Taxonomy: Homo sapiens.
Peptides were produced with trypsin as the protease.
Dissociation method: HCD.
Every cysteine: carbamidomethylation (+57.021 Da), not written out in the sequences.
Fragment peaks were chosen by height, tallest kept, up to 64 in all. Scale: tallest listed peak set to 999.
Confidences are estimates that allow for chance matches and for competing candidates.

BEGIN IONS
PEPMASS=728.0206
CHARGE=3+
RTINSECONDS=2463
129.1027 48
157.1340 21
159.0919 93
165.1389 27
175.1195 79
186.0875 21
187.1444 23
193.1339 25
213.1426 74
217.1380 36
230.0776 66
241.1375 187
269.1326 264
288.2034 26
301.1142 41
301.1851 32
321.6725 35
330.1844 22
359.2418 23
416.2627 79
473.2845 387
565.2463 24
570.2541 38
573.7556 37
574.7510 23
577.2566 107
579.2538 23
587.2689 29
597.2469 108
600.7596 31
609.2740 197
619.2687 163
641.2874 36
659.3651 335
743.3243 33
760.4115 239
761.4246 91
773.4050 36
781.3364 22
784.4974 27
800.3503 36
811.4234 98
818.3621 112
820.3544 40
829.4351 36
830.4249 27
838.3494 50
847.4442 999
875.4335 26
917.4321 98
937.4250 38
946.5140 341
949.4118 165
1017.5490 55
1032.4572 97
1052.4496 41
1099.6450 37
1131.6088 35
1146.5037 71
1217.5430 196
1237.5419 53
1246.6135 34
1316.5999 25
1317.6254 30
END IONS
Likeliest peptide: [Carbamyl]-MIHGNPSGVDNAVSTWGGALR
How sure: very high, 99%
Chemical formula: C92H144N30O30S; Calculated monoisotopic mass: 2181.0385 Da; Precursor mass error: +0.7 ppm; Protein match: Mevalonate kinase (MVK, Q03426)
Fragment assignments: 175.12: y1; 288.20: y2; 359.24: y3; 416.26: y4; 473.28: y5; 659.37: y6; 330.18: y6^2+; 760.41: y7; 847.44: y8; 946.51: y9; 1017.55: y10; 1246.61: y12; 321.67: y6-NH3^2+; 829.44: y8-H2O; 830.42: y8-NH3; 186.09: int NA; 230.08: int DN; 301.11: int DNA; 570.25: int PSGVDN; 159.09: immonium W